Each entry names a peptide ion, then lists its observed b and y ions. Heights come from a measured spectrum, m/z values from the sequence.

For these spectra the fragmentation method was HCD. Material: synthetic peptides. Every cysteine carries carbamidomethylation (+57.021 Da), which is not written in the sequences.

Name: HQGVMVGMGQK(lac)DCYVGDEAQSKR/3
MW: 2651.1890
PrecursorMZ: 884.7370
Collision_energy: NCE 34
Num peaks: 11
175.119 67 y1+
266.125 34 b2+
390.246 40 y3+
422.215 35 b4+
518.305 9 y4+
589.342 23 y5+
718.384 10 y6+
833.411 17 y7+
890.433 100 y8+
989.501 57 y9+
1152.564 12 y10+

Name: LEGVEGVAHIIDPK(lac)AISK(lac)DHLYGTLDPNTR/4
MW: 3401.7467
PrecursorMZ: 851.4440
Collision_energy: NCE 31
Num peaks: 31
175.119 4 y1+
243.134 46 b2+
244.135 1 y4++
300.155 28 b3+
390.210 9 y3+
399.224 9 b4+
487.262 100 y4+
575.299 2 y10++
585.288 6 b6+
602.289 20 y5+
706.376 17 b19+++
724.043 17 y18+++
801.400 10 y13++
816.421 4 y7+
844.916 15 y14++
873.442 5 y8+
892.452 10 b9+
901.488 15 b17++
907.140 5 y23+++
959.170 26 y25+++
1002.184 18 y26+++
1036.506 8 y9+
1085.561 19 y18++
1118.620 5 b11+
1199.616 14 y20++
1233.647 28 b12+
1286.649 8 y11+
1324.688 5 y22++
1401.676 4 y12+
1688.824 4 y14+
1801.908 2 y15+

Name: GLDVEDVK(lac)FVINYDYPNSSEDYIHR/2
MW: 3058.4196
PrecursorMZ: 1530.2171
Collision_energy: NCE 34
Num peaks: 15
171.113 19 b2+
175.119 44 y1+
286.140 53 b3+
312.178 17 y2+
385.208 30 b4+
514.251 20 b5+
588.325 84 y4+
629.278 38 b6+
728.346 26 b7+
1006.459 22 y8+
1217.555 100 y10+
1380.618 85 y11+
1495.645 29 y12+
1772.751 30 y14+
1885.835 35 y15+

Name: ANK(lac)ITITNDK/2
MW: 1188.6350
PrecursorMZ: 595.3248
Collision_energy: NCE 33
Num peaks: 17
147.113 15 y1+
186.087 20 b2+
262.140 11 y2+
357.213 1 b6++
376.183 18 y3+
386.203 94 b3+
477.230 49 y4+
499.287 2 b4+
502.785 4 y8++
522.272 4 b9++
559.806 1 y9++
590.314 38 y5+
600.335 1 b5+
691.362 100 y6+
713.419 1 b6+
804.446 58 y7+
1004.562 25 y8+

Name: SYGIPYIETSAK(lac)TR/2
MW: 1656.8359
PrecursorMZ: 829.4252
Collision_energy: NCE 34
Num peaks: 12
175.119 16 y1+
251.103 23 b2+
308.124 48 b3+
547.320 3 y4+
619.325 2 y10++
634.352 6 y5+
735.400 11 y6+
864.442 20 y7+
977.526 20 y8+
1140.589 12 y9+
1237.642 100 y10+
1407.748 2 y12+

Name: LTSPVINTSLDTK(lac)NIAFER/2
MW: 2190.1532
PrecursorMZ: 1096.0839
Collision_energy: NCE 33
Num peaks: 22
175.119 22 y1+
215.139 5 b2+
302.171 7 b3+
304.162 9 y2+
399.224 7 b4+
451.230 22 y3+
498.292 16 b5+
522.267 37 y4+
611.376 3 b6+
635.351 10 y5+
749.394 20 y6+
945.502 5 y16++
949.510 16 y7+
1050.558 64 y8+
1165.585 51 y9+
1278.669 38 y10+
1365.701 65 y11+
1466.749 49 y12+
1580.792 100 y13+
1693.875 45 y14+
1792.944 5 y15+
1889.997 5 y16+

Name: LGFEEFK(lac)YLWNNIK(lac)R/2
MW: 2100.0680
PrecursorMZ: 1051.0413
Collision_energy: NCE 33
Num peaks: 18
171.113 4 b2+
175.119 28 y1+
318.181 10 b3+
375.235 16 y2+
447.224 6 b4+
488.319 10 y3+
576.266 7 b5+
602.362 16 y4+
716.405 40 y5+
723.335 4 b6+
902.484 89 y6+
1015.568 68 y7+
1086.514 3 b8+
1178.632 100 y8+
1378.748 49 y9+
1525.816 36 y10+
1654.859 16 y11+
1783.901 5 y12+

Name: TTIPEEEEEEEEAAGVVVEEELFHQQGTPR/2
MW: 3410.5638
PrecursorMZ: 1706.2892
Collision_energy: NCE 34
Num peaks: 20
175.119 13 y1+
203.103 14 b2+
272.172 39 y2+
373.219 11 y3+
430.241 38 y4+
558.299 41 y5+
686.358 65 y6+
823.417 100 y7+
970.485 76 y8+
1083.569 38 y9+
1212.612 30 y10+
1341.655 40 y11+
1470.697 39 y12+
1548.699 13 y27++
1569.766 50 y13+
1668.834 43 y14+
1767.902 15 y15+
1824.924 35 y16+
1895.961 21 y17+
1966.998 18 y18+

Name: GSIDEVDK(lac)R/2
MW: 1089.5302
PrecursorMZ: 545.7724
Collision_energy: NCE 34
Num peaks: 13
145.061 5 b2+
175.119 40 y1+
258.145 8 b3+
373.172 4 b4+
375.235 55 y2+
417.204 1 y6++
473.746 1 y7++
490.262 24 y3+
502.214 1 b5+
589.330 27 y4+
718.373 35 y5+
833.400 100 y6+
946.484 8 y7+

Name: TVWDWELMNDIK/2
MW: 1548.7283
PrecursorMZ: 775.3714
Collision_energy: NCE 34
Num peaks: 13
147.113 41 y1+
201.123 100 b2+
260.197 59 y2+
375.224 28 y3+
387.203 10 b3+
489.267 59 y4+
502.230 15 b4+
620.307 76 y5+
733.391 90 y6+
862.434 76 y7+
1048.513 91 y8+
1163.540 88 y9+
1349.620 71 y10+

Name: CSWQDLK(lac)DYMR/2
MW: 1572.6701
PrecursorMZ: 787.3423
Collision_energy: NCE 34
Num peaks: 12
175.119 34 y1+
306.159 10 y2+
392.687 2 y5++
449.229 2 y6++
469.223 47 y3+
584.250 31 y4+
784.366 44 y5+
897.450 59 y6+
1012.477 100 y7+
1140.535 68 y8+
1326.615 40 y9+
1413.647 11 y10+